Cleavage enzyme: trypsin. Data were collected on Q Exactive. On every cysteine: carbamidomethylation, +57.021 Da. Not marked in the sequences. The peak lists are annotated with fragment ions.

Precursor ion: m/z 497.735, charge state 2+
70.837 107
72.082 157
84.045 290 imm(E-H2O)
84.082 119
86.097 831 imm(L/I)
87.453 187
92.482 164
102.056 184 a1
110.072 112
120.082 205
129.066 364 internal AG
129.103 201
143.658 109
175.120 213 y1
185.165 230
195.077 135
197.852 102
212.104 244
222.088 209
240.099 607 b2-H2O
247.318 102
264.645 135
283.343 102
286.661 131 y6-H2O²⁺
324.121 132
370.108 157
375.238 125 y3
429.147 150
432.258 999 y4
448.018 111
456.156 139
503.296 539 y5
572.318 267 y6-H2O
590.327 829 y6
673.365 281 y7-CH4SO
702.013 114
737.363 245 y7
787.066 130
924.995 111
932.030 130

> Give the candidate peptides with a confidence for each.
EQM[Oxidation]SAGSLR
Conf.: firm, 99%

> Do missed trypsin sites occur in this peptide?
No, none.

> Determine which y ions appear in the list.
y1, y3, y4, y5, y6 and y7.